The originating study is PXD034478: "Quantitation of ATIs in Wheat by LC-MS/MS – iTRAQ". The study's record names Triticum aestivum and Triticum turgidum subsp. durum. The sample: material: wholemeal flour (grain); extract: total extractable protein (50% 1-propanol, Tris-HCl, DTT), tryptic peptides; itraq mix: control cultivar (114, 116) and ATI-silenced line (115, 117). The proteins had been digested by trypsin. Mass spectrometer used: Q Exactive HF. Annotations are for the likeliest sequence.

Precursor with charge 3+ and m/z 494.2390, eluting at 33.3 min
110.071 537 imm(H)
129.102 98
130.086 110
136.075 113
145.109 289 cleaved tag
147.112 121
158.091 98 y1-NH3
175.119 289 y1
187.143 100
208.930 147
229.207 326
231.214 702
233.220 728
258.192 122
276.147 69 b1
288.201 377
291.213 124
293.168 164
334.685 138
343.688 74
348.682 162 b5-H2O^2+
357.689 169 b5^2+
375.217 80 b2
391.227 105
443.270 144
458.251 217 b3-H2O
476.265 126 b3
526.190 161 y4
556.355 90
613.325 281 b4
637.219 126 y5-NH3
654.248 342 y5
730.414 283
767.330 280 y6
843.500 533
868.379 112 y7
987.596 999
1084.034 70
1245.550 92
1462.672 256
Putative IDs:
1) (+144.10)-MVTHTLQC(+45.99)MAR (high, 99%)
Calculated monoisotopic mass: 1479.6941 Da; Error: +0.8 ppm; Matched intensity: 36%; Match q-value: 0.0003; Order not fixed by the main ion series: C8-A10